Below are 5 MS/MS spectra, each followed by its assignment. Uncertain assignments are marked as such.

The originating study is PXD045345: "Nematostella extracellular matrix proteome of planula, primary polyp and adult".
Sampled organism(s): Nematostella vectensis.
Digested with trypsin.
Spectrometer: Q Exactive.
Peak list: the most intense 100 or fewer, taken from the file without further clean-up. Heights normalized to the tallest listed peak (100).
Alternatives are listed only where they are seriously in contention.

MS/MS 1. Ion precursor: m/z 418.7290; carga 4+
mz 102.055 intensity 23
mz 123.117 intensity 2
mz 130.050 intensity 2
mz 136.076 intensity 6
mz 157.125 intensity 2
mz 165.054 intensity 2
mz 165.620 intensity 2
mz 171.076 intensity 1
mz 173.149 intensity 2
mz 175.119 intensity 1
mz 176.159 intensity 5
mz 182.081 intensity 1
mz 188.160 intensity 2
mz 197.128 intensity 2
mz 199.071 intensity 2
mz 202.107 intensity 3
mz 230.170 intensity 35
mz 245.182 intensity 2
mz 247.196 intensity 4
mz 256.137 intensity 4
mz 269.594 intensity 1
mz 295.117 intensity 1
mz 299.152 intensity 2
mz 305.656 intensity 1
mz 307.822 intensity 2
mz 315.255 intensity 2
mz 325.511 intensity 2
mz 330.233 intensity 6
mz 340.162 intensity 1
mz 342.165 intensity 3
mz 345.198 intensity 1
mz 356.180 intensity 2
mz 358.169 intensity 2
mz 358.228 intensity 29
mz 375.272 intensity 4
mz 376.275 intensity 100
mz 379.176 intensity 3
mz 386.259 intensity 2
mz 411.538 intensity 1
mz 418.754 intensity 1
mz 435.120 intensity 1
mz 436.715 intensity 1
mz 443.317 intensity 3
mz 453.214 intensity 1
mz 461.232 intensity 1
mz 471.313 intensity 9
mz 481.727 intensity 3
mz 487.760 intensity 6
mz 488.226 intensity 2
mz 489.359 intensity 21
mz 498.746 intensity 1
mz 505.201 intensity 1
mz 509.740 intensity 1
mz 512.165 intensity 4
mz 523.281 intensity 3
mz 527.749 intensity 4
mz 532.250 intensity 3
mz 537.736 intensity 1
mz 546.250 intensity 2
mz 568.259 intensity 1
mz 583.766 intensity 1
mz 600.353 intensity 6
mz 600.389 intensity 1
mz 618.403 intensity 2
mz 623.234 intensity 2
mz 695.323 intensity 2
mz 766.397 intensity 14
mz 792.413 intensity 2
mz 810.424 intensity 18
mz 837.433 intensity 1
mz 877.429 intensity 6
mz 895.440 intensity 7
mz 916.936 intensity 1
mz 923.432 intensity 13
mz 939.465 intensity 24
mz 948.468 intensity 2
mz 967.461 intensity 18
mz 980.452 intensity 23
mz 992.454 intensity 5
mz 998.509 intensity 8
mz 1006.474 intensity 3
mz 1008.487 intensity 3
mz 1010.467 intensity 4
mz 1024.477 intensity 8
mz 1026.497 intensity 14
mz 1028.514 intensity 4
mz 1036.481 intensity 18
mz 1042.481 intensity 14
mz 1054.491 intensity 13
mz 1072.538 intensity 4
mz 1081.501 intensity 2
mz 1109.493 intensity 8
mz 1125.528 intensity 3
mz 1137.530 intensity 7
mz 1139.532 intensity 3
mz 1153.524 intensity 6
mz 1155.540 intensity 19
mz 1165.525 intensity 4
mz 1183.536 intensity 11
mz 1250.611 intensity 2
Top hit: [+229.1629]-QLETVESELK[+229.1629] plus a calcium ion in place of two protons (+37.947 Da), site not determined
Chance of being right: 90%
Taxon: Nematostella vectensis
Explained peaks: 102.055 (imm E), 230.170 (whole tag), 245.182 (y2^2), 330.233 (a1), 358.228 (b1), 376.275 (y1), 436.715 (y5^2), 443.317 (a2), 471.313 (b2), 489.359 (y2), 600.353 (b3), 600.389 (y3-H2O), 618.403 (y3), 939.465 (a6), 967.461 (b6), 1026.497 (a7), 1036.481 (b7-H2O), 1054.491 (b7), 1072.538 (y7), 1155.540 (a8), 1165.525 (b8-H2O), 1183.536 (b8)

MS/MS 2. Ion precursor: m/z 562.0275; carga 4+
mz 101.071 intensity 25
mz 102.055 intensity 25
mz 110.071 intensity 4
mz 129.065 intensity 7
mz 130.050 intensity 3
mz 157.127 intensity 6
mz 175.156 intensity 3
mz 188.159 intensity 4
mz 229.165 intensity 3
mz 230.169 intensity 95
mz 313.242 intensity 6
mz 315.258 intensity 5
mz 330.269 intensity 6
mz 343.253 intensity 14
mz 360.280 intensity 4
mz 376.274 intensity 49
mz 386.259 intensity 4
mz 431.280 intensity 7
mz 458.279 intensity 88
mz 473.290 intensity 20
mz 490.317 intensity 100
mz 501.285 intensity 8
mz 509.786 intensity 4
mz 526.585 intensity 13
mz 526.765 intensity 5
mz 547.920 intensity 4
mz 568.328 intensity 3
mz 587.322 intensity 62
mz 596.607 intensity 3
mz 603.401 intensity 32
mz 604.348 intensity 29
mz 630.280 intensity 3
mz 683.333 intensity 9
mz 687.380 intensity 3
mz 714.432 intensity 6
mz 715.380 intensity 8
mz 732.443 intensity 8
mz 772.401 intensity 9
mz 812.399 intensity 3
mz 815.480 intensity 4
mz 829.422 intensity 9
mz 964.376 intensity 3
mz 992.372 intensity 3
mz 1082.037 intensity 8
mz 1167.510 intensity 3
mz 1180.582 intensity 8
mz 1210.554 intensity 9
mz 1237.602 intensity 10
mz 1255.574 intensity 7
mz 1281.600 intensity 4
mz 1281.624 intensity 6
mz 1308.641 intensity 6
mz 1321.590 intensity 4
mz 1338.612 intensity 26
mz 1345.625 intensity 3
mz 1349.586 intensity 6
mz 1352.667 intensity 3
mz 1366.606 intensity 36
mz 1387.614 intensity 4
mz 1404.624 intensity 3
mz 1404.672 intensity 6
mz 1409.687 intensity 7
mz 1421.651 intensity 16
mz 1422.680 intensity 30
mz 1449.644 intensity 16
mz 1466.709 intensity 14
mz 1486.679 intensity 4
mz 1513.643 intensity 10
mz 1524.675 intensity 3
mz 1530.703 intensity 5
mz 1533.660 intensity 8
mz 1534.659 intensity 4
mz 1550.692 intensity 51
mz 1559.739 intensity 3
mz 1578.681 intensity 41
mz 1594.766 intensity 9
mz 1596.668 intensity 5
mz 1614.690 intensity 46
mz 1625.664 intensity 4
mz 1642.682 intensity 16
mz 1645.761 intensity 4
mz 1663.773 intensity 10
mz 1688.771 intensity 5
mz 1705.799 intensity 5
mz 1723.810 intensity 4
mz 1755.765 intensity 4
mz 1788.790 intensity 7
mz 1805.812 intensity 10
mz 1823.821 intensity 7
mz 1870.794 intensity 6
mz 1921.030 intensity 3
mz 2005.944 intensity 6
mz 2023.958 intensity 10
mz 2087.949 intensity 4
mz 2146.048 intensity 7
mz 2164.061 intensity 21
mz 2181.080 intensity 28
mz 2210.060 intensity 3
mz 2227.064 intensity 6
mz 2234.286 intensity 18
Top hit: not identified

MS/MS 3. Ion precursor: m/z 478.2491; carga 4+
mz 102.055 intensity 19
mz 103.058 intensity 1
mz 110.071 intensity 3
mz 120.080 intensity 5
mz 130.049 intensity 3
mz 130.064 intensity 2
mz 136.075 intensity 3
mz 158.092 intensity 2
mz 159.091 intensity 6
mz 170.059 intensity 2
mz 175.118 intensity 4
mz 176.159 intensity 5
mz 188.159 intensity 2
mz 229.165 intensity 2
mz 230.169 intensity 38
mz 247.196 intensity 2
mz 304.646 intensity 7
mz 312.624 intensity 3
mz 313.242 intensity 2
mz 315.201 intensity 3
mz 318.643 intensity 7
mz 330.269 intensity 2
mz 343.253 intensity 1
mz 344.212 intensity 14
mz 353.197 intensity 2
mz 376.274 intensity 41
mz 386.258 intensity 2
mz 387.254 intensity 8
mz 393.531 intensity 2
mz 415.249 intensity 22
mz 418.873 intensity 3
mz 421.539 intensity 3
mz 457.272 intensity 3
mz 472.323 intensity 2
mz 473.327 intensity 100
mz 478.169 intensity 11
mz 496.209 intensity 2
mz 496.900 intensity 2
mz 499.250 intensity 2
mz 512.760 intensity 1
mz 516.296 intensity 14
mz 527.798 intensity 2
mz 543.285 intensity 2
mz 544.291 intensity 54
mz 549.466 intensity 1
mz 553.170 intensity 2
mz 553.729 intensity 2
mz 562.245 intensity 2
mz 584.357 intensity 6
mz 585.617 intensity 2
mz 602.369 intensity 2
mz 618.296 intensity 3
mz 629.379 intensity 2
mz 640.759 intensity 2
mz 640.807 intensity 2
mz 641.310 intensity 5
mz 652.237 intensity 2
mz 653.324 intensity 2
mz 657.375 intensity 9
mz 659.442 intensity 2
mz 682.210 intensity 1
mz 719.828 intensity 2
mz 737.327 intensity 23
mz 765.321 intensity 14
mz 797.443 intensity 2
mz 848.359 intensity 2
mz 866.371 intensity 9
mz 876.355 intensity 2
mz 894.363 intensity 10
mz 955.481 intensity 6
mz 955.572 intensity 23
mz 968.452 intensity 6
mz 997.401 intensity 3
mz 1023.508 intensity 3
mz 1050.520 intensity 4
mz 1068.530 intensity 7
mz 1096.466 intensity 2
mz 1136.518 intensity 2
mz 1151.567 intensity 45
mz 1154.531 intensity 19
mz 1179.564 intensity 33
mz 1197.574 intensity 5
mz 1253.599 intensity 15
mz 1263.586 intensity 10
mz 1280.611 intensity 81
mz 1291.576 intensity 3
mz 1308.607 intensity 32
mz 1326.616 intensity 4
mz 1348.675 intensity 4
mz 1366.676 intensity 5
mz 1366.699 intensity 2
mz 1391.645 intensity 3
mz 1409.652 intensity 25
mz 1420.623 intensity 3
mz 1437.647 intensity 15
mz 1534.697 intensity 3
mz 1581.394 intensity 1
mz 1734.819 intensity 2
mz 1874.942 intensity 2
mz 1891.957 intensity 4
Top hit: [+229.1629]-NAEIVWAQEEPK[+229.1629] and a calcium ion in place of two protons (+37.947 Da), position not fixed by the fragments
Chance of being right: 90%
Taxon: Nematostella vectensis
Explained peaks: 102.055 (imm E), 103.058 (imm E 13C), 159.091 (imm W), 230.169 (whole tag), 344.212 (b1), 376.274 (y1), 387.254 (a2), 415.249 (b2), 473.327 (y2), 516.296 (a3), 544.291 (b3), 553.170 (WAQE[+37.9469] internal), 584.357 (y3-H2O), 602.369 (y3), 618.296 (y8-H2O^2), 629.379 (a4), 657.375 (b4), 955.481 (precursor^2), 968.452 (y6), 1136.518 (y7-H2O), 1154.531 (y7), 1253.599 (y8), 1280.611 (a9), 1291.576 (b9-NH3), 1308.607 (b9), 1348.675 (y9-H2O), 1366.676 (y9), 1409.652 (a10), 1420.623 (b10-NH3), 1437.647 (b10), 1534.697 (b11)

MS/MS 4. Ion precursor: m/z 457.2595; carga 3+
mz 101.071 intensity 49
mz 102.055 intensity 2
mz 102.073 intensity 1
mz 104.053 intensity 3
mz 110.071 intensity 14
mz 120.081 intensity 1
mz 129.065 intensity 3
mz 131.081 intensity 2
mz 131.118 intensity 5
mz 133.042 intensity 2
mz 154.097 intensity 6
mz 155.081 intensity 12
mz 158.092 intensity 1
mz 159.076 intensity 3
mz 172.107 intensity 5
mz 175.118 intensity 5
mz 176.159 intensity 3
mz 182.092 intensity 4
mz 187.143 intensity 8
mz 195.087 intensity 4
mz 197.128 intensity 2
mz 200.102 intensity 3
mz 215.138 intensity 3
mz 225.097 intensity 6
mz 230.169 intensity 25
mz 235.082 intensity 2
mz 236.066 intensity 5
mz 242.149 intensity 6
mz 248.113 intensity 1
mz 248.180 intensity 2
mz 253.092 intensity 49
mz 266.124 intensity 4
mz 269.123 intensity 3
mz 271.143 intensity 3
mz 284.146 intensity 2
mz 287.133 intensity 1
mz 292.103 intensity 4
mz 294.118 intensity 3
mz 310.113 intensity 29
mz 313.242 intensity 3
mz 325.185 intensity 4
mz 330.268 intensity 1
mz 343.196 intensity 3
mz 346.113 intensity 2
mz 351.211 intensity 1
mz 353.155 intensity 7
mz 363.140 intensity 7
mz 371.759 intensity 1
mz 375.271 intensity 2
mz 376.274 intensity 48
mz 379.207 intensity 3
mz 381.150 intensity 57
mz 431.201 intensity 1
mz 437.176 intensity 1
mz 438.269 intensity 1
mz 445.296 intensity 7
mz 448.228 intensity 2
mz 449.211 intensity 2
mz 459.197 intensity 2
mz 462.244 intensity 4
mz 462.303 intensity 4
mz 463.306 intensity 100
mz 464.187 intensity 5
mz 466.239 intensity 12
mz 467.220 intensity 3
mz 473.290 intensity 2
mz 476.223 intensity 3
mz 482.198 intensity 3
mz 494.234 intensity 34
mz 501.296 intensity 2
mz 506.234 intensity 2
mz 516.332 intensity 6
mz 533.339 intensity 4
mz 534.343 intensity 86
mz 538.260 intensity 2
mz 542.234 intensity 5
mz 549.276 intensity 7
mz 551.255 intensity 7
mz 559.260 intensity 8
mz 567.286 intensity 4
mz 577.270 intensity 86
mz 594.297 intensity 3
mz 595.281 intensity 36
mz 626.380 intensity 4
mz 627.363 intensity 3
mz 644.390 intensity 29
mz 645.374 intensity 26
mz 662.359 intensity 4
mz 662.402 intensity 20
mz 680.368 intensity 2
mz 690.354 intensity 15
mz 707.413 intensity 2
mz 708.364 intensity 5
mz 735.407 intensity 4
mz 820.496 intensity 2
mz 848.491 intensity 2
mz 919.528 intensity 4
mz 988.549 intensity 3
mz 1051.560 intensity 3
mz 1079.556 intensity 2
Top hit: DHGAITIQASK[+229.1629]
Chance of being right: 99%
Intensity explained: 83%
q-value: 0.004
Taxon: Nematostella vectensis
Explained peaks: 101.071 (imm Q), 102.073 (imm Q 13C), 110.071 (imm H), 129.065 (GA internal), 131.081 (AS-CO internal), 159.076 (AS internal), 172.107 (QA-CO internal), 187.143 (IT-CO internal), 195.087 (HG internal), 197.128 (IT-H2O internal), 200.102 (QA internal), 215.138 (IT internal), 225.097 (a2), 230.169 (whole tag), 235.082 (b2-H2O), 242.149 (IQ internal), 253.092 (b2), 266.124 (HGA internal), 269.123 (QAS-H2O internal), 287.133 (QAS internal), 292.103 (b3-H2O), 310.113 (b3), 325.185 (TIQ-H2O internal), 343.196 (TIQ internal), 353.155 (a4), 363.140 (b4-H2O), 376.274 (y1), 379.207 (HGAI internal), 381.150 (b4), 445.296 (y2-H2O), 463.306 (y2), 466.239 (a5), 476.223 (b5-H2O), 494.234 (b5), 516.332 (y3-H2O), 534.343 (y3), 567.286 (a6), 577.270 (b6-H2O), 595.281 (b6), 644.390 (y4-H2O), 645.374 (y4-NH3), 662.402 (y4), 680.368 (a7), 690.354 (b7-H2O), 708.364 (b7)

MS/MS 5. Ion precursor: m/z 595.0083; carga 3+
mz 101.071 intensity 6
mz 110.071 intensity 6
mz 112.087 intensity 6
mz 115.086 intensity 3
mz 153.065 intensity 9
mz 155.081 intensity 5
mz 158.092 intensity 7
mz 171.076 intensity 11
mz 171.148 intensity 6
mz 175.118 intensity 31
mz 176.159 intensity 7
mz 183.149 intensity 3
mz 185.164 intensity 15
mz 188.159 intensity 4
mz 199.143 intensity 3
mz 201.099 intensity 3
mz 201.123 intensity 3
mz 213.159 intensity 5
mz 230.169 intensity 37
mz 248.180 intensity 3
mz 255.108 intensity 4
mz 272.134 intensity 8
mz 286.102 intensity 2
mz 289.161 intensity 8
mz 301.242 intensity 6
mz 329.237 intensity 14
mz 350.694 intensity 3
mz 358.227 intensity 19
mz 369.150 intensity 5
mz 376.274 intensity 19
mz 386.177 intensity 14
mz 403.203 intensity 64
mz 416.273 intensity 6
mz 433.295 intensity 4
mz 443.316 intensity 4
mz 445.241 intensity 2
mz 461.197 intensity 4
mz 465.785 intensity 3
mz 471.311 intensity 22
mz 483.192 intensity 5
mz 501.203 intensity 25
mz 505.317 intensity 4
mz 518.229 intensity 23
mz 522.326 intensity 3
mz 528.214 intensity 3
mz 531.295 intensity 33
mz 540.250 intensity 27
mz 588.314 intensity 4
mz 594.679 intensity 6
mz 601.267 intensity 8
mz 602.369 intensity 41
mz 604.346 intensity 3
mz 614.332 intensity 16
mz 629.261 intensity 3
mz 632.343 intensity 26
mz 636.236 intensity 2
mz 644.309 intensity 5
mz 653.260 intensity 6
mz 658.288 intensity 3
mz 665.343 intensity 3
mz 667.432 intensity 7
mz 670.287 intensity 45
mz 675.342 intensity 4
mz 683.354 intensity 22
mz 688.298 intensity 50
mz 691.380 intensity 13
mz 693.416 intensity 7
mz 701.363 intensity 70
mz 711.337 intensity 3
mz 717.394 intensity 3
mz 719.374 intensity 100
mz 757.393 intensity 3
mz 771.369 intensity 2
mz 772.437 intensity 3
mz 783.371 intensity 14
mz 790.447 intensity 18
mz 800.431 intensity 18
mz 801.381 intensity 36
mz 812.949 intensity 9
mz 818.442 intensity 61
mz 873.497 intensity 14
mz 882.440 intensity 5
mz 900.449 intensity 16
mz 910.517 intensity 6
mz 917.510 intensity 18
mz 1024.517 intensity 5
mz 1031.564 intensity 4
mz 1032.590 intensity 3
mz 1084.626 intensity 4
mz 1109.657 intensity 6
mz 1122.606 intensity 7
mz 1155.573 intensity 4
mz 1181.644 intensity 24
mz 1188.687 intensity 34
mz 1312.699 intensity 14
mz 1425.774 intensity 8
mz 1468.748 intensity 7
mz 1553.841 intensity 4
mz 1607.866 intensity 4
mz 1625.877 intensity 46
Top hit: [+229.1629]-QLPVQDRDPEK[+229.1629]
Chance of being right: 90%
Intensity explained: 17%
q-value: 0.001
Taxon: Nematostella vectensis
Explained peaks: 101.071 (imm Q), 112.087 (imm R-NH3), 230.169 (whole tag), 358.227 (b1), 376.274 (y1), 443.316 (a2), 471.311 (b2), 505.317 (y2), 602.369 (y3), 667.432 (b4), 717.394 (y4), 873.497 (y5), 910.517 (b6), 1181.644 (b8), 1312.699 (y9), 1425.774 (y10)